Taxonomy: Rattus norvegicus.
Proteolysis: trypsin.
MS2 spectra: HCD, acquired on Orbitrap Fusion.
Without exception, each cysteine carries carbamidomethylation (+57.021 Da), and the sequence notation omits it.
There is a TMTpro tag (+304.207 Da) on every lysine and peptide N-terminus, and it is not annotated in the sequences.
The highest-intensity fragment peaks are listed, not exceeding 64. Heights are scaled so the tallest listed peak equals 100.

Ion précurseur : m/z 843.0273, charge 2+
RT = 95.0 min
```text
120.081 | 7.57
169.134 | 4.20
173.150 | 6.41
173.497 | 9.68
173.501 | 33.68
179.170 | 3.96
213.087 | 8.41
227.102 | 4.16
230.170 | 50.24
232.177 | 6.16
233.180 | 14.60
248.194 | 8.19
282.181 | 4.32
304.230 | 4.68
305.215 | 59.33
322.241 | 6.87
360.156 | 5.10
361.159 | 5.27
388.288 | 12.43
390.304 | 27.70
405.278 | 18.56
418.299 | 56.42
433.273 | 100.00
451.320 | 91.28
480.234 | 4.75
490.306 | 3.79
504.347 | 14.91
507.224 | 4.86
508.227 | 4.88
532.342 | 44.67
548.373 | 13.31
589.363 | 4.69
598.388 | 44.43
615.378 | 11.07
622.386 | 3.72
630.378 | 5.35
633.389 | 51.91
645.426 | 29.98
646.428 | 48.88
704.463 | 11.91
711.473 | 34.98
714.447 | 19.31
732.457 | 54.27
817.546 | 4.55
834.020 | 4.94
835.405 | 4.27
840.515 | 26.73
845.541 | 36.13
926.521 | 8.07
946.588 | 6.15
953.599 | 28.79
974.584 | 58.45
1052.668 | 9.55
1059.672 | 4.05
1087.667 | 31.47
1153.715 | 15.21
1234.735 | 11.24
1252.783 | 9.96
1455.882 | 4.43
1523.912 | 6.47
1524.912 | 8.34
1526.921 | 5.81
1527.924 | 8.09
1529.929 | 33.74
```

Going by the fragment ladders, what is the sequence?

The precursor has m/z 843.0273 and charge 2+, which gives a neutral mass of 1684.040 Da.

y series, read from the C-terminus, starting from water plus a proton (19.018):
y1 451.320: +432.302 = K(+304.21)
y2 598.388: +147.068 = F
y3 711.473: +113.085 = L/I
y4 840.515: +129.042 = E
y5 953.599: +113.084 = L/I
y6 1052.668: +99.069 = V
y7 1153.715: +101.047 = T
y8 1252.783: +99.068 = V
Interval from the last y ion to the full peptide (MH+): 432.26 = Q with the terminal +304.21

Here is the b series, read from the N-terminus and starting from a proton (1.007):
b1 433.273: +432.266 = Q with the terminal +304.21
b2 532.342: +99.069 = V
b3 633.389: +101.047 = T
b4 732.457: +99.068 = V
b5 845.541: +113.084 = L/I
b6 974.584: +129.043 = E
b7 1087.667: +113.083 = L/I
b8 1234.735: +147.068 = F
Whole peptide (MH+, less water) minus the last b ion: 432.30 = K(+304.21)

QVTVLELFK matches; calculated mass 1684.042 Da. The mass differences alone cannot distinguish L from I.

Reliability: 99%
Fragment matches:
451.320: y(1)
598.388: y(2)
711.473: y(3)
840.515: y(4)
953.599: y(5)
1052.668: y(6)
1153.715: y(7)
1252.783: y(8)
433.273: b(1)
532.342: b(2)
633.389: b(3)
732.457: b(4)
845.541: b(5)
974.584: b(6)
1087.667: b(7)
1234.735: b(8)
615.378: b(3)-H2O
714.447: b(4)-H2O
405.278: a(1)
504.347: a(2)
704.463: a(4)
817.546: a(5)
946.588: a(6)
1059.672: a(7)
834.020: prec-H2O 2+
120.081: Imm-F
305.215: tag ion